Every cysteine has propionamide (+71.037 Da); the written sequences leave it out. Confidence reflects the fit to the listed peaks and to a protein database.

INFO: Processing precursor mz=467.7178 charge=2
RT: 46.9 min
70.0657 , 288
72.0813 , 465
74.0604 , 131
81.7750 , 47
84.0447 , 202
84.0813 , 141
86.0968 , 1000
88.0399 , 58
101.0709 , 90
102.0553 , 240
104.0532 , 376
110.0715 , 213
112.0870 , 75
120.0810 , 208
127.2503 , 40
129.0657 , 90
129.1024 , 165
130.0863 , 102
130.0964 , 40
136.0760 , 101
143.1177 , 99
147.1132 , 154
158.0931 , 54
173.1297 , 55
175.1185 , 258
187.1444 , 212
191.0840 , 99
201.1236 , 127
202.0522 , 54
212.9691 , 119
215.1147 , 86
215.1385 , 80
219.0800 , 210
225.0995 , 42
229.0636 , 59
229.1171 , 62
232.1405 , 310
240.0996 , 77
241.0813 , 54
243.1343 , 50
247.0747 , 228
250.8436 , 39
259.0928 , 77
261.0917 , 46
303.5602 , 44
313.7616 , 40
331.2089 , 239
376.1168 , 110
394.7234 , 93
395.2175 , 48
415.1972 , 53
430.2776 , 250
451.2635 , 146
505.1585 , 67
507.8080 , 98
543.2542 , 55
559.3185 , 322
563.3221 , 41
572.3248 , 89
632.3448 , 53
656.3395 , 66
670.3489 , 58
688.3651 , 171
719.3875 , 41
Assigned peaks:
72.0813 → imm(V)
104.0532 → imm(M)
559.3185 → y(5)
232.1405 → y(2)
175.1185 → y(1)
430.2776 → y(4)
102.0553 → imm(E)
331.2089 → y(3)
247.0747 → b(2)
219.0800 → a(2)
84.0447 → imm(E-H2O)
688.3651 → y(6)
376.1168 → b(3)
215.1147 → y(2)-NH3
112.0870 → imm(R-NH3)
505.1585 → b(4)
229.0636 → b(2)-H2O
88.0399 → a(1)
670.3489 → y(6)-H2O
158.0931 → y(1)-NH3
Candidate: [Formyl]-SMEEVVGR
Conf.: probable, 85%
Not ruled out: none in contention
Molecular formula: C37H63N11O15S; Theoretical neutral mass: 933.4226 Da; Error: -1.6 ppm; Bonds covered: 6 of 7; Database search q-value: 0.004; Protein: Aldehyde dehydrogenase, mitochondrial (ALDH2, P20000); Location: 432-439; Order not shown by the fragments: S1-M2

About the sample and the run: In terms of species, the sample is from Bos taurus. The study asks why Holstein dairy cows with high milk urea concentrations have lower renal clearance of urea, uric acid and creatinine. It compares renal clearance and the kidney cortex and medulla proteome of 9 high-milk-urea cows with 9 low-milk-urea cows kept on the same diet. Recorded for this sample: strain: German Holstein; material: kidney cortex and medulla; medium: total mixed ration, 15% crude protein. The proteins were cleaved with trypsin. Mass spectrometer: Q Exactive HF.